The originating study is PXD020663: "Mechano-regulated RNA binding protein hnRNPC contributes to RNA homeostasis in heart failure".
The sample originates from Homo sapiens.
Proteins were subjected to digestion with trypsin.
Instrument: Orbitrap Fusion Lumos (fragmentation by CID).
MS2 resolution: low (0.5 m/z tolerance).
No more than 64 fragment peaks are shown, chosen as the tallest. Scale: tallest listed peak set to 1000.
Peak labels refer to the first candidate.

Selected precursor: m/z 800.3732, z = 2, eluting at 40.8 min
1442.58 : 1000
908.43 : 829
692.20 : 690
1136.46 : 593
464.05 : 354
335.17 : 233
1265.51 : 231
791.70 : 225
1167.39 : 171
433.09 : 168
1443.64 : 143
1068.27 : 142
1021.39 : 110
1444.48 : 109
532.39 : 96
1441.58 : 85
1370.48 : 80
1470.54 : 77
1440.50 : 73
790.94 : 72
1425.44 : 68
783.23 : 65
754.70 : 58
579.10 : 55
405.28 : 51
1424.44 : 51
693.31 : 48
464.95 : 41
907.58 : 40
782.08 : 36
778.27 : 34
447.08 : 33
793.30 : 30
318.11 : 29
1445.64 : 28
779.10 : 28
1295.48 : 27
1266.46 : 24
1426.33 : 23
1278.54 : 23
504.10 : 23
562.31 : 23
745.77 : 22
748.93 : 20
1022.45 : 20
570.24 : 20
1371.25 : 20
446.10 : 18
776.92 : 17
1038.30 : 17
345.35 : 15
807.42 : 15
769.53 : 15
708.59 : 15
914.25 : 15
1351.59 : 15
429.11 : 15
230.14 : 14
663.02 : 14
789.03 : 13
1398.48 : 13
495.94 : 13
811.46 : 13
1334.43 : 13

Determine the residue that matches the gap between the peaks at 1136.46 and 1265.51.
The distance between the peaks is 129.05, which fits the residue mass of glutamate (E), 129.04.

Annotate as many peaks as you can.
335.17 (y2); 464.05 (y3); 579.10 (y4); 692.20 (y5); 1068.27 (y8); 1167.39 (y9); 433.09 (b1); 532.39 (b2); 793.30 (b4); 1021.39 (b6); 1136.46 (b7); 1265.51 (b8); 1425.44 (b9); 318.11 (y2-NH3); 447.08 (y3-NH3); 405.28 (a1); 504.10 (a2); 908.43 (y7 or b5); 464.95 (y3 iso1); 693.31 (y5 iso1); 1022.45 (b6 iso1); 1266.46 (b8 iso1); 1426.33 (b9 iso1)

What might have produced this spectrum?
[+304.2071]-QVC[+57.0215]TDIDEC[+57.0215]R (confidence 99%)

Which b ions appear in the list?
b1, b2, b4, b6, b7, b8 and b9.